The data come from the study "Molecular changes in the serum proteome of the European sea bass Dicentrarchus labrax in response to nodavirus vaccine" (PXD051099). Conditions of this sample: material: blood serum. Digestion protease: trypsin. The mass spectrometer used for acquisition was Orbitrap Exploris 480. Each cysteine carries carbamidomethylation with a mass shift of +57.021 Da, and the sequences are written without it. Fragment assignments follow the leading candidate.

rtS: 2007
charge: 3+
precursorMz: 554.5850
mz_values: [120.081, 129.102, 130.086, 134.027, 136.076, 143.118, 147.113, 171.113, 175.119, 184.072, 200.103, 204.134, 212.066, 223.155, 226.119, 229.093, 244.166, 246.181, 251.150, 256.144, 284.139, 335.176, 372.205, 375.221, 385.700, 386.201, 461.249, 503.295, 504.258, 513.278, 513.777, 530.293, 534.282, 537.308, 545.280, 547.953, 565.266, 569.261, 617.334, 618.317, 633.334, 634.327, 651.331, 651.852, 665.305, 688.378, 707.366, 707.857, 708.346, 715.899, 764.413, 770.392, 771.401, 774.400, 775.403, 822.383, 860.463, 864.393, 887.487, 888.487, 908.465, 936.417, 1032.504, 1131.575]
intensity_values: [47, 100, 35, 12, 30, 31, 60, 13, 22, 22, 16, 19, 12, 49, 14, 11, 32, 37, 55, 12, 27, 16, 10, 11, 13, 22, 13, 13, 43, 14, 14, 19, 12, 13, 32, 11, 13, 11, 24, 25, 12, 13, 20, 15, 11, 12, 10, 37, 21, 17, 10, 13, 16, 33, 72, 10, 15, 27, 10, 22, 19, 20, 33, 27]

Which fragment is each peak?
y1 147.113 | y2 204.134 | y3 335.176 | y5 565.266 | b4 504.258 | b5 651.331 | b6 708.346 | b7 822.383 | y1-H2O 129.102 | y1-NH3 130.086 | immonium F 120.081

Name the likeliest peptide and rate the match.
RFAEFGNQM(ox)TEMGK, probability 99%

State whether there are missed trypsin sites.
1 found, after R1.